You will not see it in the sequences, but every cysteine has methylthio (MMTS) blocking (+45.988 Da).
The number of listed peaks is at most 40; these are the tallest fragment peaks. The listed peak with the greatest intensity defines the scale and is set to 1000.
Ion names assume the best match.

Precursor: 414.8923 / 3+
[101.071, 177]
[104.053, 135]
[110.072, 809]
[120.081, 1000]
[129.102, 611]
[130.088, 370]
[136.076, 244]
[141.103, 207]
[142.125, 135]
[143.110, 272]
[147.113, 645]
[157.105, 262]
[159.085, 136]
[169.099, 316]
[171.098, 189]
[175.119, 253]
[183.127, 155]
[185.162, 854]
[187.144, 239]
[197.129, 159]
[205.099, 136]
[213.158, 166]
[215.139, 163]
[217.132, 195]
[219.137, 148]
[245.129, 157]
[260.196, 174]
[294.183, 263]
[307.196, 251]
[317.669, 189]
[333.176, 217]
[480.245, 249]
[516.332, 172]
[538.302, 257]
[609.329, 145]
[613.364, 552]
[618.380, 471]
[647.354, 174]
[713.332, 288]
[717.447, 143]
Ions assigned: 101.071 = immonium Q | 110.072 = immonium H | 120.081 = immonium F | 129.102 = y1-H2O | 130.088 = y1-NH3 | 141.103 = a2 | 147.113 = y1 | 169.099 = b2 | 294.183 = y2 | 317.669 = b6(2+) | 480.245 = b5-NH3 | 538.302 = y4 | 609.329 = y5
Best hit: PAVTQHAPFFK
Confidence in the match: 99%
Calculated mass: 1241.6557 Da
Mass error: -0.5 ppm
Explained intensity: 45%
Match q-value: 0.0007
From protein: Thioredoxin-dependent peroxide reductase, mitochondrial (PRDX3, A0A8V0XEE4)
Position in protein: 93-103
Protein's organism: Gallus gallus
Measured neutral mass: 1241.655 Da

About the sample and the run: The sample was taken from Gallus gallus. Sample details: strain: specific-pathogen-free White Leghorn; material: spleen; time: 4 days post-infection. The digestion used trypsin. The mass spectrometer used for acquisition was Q Exactive.